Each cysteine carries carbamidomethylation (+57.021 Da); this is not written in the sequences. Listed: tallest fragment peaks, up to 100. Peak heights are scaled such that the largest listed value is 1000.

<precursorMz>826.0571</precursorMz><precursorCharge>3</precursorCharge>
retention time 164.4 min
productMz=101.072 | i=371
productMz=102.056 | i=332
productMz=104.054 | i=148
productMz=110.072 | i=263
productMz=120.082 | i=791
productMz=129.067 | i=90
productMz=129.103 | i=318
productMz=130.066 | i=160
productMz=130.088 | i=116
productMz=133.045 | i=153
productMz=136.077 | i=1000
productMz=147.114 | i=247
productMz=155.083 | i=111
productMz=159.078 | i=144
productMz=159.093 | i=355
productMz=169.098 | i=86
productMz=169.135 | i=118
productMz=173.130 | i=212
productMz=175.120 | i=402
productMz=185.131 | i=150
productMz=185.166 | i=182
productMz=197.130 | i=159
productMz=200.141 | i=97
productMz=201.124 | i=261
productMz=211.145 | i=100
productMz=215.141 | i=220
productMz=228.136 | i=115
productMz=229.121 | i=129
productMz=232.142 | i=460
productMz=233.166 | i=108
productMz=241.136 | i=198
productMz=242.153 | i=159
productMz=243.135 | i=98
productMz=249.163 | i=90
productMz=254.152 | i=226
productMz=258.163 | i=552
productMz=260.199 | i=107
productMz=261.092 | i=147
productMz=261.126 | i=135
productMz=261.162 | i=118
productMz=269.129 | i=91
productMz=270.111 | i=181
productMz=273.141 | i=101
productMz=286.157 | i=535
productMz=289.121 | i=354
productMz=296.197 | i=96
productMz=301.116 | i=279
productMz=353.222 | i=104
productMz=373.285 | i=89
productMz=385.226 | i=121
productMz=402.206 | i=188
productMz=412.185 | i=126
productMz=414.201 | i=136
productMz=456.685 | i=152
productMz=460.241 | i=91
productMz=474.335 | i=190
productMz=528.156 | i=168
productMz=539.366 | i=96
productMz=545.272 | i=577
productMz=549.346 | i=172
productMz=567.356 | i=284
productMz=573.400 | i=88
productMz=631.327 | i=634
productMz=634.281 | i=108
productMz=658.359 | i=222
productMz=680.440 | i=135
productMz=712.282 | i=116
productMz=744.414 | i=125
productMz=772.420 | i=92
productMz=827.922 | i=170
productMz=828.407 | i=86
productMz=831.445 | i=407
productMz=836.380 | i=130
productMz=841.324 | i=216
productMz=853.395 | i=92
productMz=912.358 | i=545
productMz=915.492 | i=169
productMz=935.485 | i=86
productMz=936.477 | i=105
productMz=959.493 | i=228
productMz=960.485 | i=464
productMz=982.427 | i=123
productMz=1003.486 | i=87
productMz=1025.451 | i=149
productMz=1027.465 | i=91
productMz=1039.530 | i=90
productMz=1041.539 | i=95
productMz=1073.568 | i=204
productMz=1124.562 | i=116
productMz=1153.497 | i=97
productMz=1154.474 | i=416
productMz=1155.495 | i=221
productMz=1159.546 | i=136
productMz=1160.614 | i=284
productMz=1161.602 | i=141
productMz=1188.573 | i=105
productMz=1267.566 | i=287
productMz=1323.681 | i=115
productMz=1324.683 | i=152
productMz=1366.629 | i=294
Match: DCHDIAEALQYSIESLPMVER 0.99
Formula: C105H166N28O37S2
Intensity explained: 34%
Bonds covered: 13 of 20
Protein match: Cation efflux protein transmembrane domain-containing protein (CAALFM_CR06230WA, A0A1D8PT85)
Position in protein: 579-599
Matched peaks: imm(Y) = 136.08 | y_5 = 631.33 | b_8 = 912.36 | y_2-H2O = 286.16 | y_8 = 960.49 | y_7 = 831.45 | y_1 = 175.12 | imm(Q) = 101.07 | imm(E) = 102.06 | y_10 = 1160.61 | imm(H) = 110.07 | b_7 = 841.32 | y_9 = 1073.57 | b_4 = 528.16 | imm(C(cam)) = 133.05 | b_8(2+) = 456.69 | y_11 13C = 1324.68 | b_9 = 1025.45 | imm(M) = 104.05 | y_6 = 744.41 | y_3-H2O = 385.23 | b_6 = 712.28 | y_11 = 1323.68 | b_10 = 1153.50

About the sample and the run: Sample organism: Candida albicans. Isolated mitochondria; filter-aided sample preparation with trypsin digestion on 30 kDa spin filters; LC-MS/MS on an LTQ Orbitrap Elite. Sample details: material: isolated mitochondria; extract: FASP trypsin digest. Digestion of the proteins employed trypsin. Instrument: LTQ Orbitrap Elite; fragmentation: HCD.